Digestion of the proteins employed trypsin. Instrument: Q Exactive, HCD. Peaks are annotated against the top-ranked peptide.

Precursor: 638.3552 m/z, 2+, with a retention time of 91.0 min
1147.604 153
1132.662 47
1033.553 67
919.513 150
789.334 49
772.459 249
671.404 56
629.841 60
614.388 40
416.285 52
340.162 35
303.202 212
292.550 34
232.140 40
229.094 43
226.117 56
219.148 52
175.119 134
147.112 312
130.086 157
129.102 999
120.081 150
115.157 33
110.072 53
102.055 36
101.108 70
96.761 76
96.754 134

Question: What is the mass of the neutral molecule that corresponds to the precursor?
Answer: M = (m/z − 1.00728) × 2 = 1274.696 Da.

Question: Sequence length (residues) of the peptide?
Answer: A total of 12 residues.

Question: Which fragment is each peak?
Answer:
147.112	y1 +K
303.202	y3 +GV
416.285	y4 +I
614.388	y6 +PT
671.404	y7 +G
772.459	y8 +T
919.513	y9 +F
1033.553	y10 +N
1147.604	y11 +N
129.102	y1-H2O
130.086	y1-NH3
226.117	b2-NH3
340.162	b3-NH3
101.108	a1
629.841	prec-NH3(2+)
229.094	internal NN
120.081	immonium F

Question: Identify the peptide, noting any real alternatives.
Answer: KNNFTGPTIGVK
Match confidence: almost certain, 99%